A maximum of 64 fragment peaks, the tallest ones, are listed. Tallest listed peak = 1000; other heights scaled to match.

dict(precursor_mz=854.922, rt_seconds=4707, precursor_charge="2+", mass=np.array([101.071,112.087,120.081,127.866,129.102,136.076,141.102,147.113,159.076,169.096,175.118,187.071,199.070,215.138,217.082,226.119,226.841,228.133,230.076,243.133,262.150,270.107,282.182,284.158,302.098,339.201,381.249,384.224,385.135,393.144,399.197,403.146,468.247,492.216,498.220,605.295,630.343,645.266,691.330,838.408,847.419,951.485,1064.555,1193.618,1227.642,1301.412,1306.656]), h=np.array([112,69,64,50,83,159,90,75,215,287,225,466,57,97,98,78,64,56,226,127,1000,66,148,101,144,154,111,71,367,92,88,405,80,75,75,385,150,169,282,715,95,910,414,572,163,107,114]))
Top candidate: DADTIEIIFSINDSR
Assignment confidence: 0.99
Mods: none
Monoisotopic mass: 1707.8315 Da
Cleavages seen: 10 of 14
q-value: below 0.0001
Source protein: Uncharacterized protein (HMPREF9195_00544, A0AA87NTT5)
Position in protein: 428-442
Measured neutral mass: 1707.829 Da
Explained peaks: 112.09 imm. R-NH3; 120.08 imm. F; 159.08 a2+; 175.12 y1+; 187.07 b2+; 199.07 internal DT-H2O; 215.14 internal TI; 217.08 internal DT; 228.13 internal IN; 230.08 internal ND; 243.13 internal IE; 262.15 y2+; 302.10 b3+; 385.14 b4-H2O+; 403.15 b4+; 498.22 b5-H2O+; 645.27 b6+; 691.33 y6+; 838.41 y7+; 951.49 y8+; 1064.56 y9+; 1193.62 y10+

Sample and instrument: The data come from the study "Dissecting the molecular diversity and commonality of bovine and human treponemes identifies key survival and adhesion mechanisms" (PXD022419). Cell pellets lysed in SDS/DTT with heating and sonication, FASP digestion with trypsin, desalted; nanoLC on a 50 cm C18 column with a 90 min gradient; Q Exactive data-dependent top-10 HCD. Proteolysis was carried out with trypsin. The spectra were recorded on Q Exactive.